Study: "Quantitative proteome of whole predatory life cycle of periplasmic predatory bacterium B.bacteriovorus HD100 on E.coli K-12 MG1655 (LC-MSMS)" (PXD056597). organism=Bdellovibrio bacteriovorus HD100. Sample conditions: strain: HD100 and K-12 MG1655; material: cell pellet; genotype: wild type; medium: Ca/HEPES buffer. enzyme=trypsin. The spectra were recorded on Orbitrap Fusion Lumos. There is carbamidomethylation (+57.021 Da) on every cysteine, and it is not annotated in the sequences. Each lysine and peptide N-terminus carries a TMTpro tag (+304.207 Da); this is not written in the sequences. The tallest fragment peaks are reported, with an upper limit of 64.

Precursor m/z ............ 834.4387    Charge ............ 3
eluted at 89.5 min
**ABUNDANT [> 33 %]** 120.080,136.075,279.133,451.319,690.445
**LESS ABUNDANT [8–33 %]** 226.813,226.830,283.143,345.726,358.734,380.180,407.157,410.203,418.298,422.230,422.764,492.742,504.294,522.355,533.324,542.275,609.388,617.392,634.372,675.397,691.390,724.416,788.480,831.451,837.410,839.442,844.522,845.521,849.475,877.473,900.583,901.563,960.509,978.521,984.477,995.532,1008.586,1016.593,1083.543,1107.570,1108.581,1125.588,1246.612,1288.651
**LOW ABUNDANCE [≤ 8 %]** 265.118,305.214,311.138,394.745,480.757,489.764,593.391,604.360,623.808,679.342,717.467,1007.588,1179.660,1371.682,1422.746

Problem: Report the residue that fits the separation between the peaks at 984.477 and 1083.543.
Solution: Between the peaks lies a gap of 99.066, matching valine (V), for which the residue mass is 99.068.

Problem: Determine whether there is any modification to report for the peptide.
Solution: None.

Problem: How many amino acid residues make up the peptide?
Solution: It has 17 residues.

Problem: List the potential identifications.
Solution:
1) NEMTGFVYFLGVDDSAK (probable, 90%)

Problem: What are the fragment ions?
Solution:
ion	m/z
Imm-F	120.080
Imm-Y	136.075
tag ion	305.214
y(1)	451.319
y(2)	522.355
y(3)	609.388
b(3)	679.342
y(4)	724.416
b(5)	837.410
y(5)	839.442
b(6)	984.477
y(7)	995.532
b(7)	1083.543
b(8)	1246.612

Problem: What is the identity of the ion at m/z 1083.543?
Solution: The ion at m/z 1083.543 is b(7), corresponding to the first 7 residues (NEMTGFV), charge 1+.

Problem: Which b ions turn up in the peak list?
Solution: b3, b5, b6, b7 and b8.

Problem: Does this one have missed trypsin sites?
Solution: No site was missed.

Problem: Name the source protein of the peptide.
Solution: Aminopeptidase (B9G79_06505, A0A1Z3N6X9), residues 34 to 50.